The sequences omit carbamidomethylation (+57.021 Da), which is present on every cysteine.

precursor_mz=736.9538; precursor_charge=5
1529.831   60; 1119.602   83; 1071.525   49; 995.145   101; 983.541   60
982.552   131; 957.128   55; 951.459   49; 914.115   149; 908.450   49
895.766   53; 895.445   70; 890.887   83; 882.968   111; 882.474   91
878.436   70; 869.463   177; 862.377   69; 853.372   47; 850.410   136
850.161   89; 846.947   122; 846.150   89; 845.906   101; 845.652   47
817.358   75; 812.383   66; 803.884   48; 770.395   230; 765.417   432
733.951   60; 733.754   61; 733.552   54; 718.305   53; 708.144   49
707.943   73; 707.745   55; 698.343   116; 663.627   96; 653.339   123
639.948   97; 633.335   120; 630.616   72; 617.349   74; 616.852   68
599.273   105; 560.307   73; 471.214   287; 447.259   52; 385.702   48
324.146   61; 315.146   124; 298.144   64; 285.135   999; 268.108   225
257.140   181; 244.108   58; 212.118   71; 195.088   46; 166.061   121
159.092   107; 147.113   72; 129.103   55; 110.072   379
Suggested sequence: FHWGAVNEGGSEHTVDGHAYPAELHLVHWNSVK
Reliability: 99%
PTMs: none
Elemental formula: C167H234N48O48
Monoisotopic mass: 3679.7345 Da
Precursor error: -0.5 ppm
Explained intensity: 76%
Cleavages seen: 19 of 32
From protein: Carbonic anhydrase 5A, mitochondrial (CA5A, P35218)
Residues: 131-163
Organism: Homo sapiens
Peaks accounted for: 147.113 is y1, 447.259 is y4, 633.335 is y5, 770.395 is y6, 385.702 is y6++, 869.463 is y7, 982.552 is y8, 1119.602 is y9, 560.307 is y9++, 616.852 is y10++, 1529.831 is y13, 765.417 is y13++, 846.947 is y14++, 882.474 is y15++, 653.339 is y17+++, 914.115 is y25+++, 957.128 is y26+++, 995.145 is y27+++, 285.135 is b2, 471.214 is b3, 599.273 is b5, 698.343 is b6, 812.383 is b7, 862.377 is b16++, 890.887 is b17++, 639.948 is b18+++, 663.627 is b19+++, 129.103 is y1-H2O, 853.372 is b16-H2O++, 257.140 is a2, 733.552 is parent-NH3^5, 195.088 is GH internal, 244.108 is WG internal, 315.146 is WGA internal, 324.146 is HW internal, 110.072 is immonium H, 159.092 is immonium W, 617.349 is y10++ iso1, 733.754 is parent-NH3^5 iso1, 733.951 is parent-NH3^5 iso2, 882.968 is y15++ iso1

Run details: Sample from Homo sapiens. The peptide ions were fragmented by HCD.